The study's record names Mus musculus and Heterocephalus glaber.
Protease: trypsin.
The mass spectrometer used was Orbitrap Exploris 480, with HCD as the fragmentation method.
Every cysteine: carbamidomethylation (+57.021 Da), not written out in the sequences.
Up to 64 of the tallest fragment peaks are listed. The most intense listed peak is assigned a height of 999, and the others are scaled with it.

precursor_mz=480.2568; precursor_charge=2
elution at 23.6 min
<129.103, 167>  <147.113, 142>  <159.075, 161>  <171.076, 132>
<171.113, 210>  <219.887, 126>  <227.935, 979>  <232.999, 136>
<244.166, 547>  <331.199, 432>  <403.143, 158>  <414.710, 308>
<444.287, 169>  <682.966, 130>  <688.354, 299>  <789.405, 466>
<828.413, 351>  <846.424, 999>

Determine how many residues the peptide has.
A total of 9 residues.

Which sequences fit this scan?
LGTDEISPK [near certain, 99%]

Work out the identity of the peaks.
129.10 = y1-18 | 147.11 = y1 | 171.11 = b2 | 244.17 = y2 | 331.20 = y3 | 414.71 = y8-18^2+ | 444.29 = y4 | 688.35 = y6 | 789.41 = y7 | 828.41 = y8-18 | 846.42 = y8

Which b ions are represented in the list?
b2.

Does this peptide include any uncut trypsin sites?
None present.

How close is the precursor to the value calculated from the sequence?
The expected m/z is 480.2558, making the error +2.0 ppm.

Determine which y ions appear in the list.
y1, y2, y3, y4, y6, y7 and y8.